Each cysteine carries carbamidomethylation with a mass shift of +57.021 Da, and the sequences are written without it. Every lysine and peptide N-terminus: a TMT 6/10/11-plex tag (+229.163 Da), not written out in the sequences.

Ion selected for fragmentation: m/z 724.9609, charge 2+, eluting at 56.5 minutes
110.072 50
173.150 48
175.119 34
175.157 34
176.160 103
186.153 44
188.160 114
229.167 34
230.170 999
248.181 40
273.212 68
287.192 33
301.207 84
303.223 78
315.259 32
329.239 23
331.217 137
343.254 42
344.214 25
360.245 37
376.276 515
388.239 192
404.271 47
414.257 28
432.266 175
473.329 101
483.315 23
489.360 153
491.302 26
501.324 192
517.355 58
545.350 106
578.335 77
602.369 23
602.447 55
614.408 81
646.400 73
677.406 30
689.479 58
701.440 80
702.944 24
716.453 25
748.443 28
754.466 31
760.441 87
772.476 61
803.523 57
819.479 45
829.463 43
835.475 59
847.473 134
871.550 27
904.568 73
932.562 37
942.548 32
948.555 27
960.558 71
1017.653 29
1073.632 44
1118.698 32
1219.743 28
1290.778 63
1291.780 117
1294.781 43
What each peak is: 376.276 is y1 +K; 489.360 is y2 +L; 602.447 is y3 +L; 689.479 is y4 +S; 803.523 is y5 +N; 904.568 is y6 +T; 1017.653 is y7 +L; 1118.698 is y8 +T; 331.217 is b1 +T; 432.266 is b2 +T; 545.350 is b3 +L; 646.400 is b4 +T; 760.441 is b5 +N; 847.473 is b6 +S; 960.558 is b7 +L; 1073.632 is b8 +L; 414.257 is b2-H2O; 829.463 is b6-H2O; 942.548 is b7-H2O; 303.223 is a1; 404.271 is a2; 517.355 is a3; 819.479 is a6; 932.562 is a7; 716.453 is precursor-NH3++; 230.170 is tag ion
Candidates:
  TTLTNSLLK (confidence 0.99)
Chemical formula: C59[13C]8H119N13[15N]2O19 | Precursor mass error: +3.9 ppm | Matched intensity: 59% | Cleavages seen: 8 of 8 | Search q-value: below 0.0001 | Protein match: Nicotinamide riboside kinase 2 (Nmrk2, Q9D7C9) | Protein positions: 16-24 | Protein's organism: Mus musculus | Measured neutral mass: 1447.907 Da | Residues the ladder does not order: none

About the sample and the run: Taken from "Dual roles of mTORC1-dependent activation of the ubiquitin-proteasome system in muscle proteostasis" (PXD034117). In terms of species, the sample is from Mus musculus. Experimental condition: material: skeletal muscle. enzyme=trypsin. Measurements were performed with Q Exactive HF as the instrument.